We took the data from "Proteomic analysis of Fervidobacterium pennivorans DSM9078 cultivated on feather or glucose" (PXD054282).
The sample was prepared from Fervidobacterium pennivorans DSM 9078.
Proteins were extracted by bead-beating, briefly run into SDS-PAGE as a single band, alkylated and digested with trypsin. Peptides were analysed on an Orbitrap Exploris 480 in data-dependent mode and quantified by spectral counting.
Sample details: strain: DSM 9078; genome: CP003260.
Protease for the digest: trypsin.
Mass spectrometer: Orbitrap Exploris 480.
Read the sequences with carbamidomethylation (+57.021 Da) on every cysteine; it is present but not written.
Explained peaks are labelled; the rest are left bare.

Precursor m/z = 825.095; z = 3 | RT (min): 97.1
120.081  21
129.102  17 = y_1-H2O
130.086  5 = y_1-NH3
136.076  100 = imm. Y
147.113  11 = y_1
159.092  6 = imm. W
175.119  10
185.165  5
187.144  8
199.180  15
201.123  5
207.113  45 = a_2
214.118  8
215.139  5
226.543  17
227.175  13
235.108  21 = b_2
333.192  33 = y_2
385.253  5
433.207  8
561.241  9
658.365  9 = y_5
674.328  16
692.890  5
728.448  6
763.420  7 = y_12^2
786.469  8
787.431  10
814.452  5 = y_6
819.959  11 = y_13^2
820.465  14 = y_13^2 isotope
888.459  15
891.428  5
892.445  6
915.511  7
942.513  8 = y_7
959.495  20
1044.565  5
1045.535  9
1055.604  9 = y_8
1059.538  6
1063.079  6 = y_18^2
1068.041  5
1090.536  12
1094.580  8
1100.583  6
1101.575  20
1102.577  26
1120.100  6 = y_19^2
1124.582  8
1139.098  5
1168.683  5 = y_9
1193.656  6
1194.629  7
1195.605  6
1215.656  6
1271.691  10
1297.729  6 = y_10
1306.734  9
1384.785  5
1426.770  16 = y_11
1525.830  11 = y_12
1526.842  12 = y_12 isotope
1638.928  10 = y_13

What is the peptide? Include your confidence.
1. YANGSDNILVEELLQRPIDWK 99%
Apparently also in the isolation window: LLLMTRPAFGGNLMATIICPER (3+, m/z 825.44): y_1 175.119, b_2 227.175, y_4 561.241, y_5 674.328, b_6 728.448, y_7 888.459, y_8 959.495, y_9 1090.536, b_12 1271.691, b_13 1384.785